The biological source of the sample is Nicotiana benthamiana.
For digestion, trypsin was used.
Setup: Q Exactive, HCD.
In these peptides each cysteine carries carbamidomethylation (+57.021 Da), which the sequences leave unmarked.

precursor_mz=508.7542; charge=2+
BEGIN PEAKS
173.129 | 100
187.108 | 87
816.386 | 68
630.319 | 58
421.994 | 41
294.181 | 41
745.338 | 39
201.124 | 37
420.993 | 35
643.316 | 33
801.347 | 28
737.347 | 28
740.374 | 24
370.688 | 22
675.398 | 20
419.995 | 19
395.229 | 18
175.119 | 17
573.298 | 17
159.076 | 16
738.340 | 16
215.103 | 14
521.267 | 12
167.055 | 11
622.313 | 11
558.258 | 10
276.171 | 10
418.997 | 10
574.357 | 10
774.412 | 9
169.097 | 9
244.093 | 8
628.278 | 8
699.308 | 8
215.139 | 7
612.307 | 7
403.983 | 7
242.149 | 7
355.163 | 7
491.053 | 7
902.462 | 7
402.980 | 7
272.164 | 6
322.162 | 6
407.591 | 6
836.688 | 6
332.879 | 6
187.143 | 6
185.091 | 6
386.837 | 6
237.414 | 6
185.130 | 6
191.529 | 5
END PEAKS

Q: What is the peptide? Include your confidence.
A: SLADGPTAER
Chance of being right: 99%
Alternatives: none found

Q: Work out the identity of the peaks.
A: a2 at 173.129 | y1 at 175.119 | b2 at 201.124 | int. ADG at 244.093 | b3 at 272.164 | y5 at 573.298 | y6-H2O at 612.307 | y6 at 630.319 | y8 at 816.386

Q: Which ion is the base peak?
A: Identity of m/z 173.129: a2 - the first 2 residues (SL), charge 1+, minus CO.

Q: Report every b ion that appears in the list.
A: b2 and b3.

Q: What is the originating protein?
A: Protein IQ-DOMAIN 1-like (LOC104226754, A0A1U7WIM3, Nicotiana sylvestris), residues 143 to 152; it is shared, with other genes numbering 1.

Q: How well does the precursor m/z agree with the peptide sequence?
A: Calculated m/z: 508.7540; error: +0.4 ppm.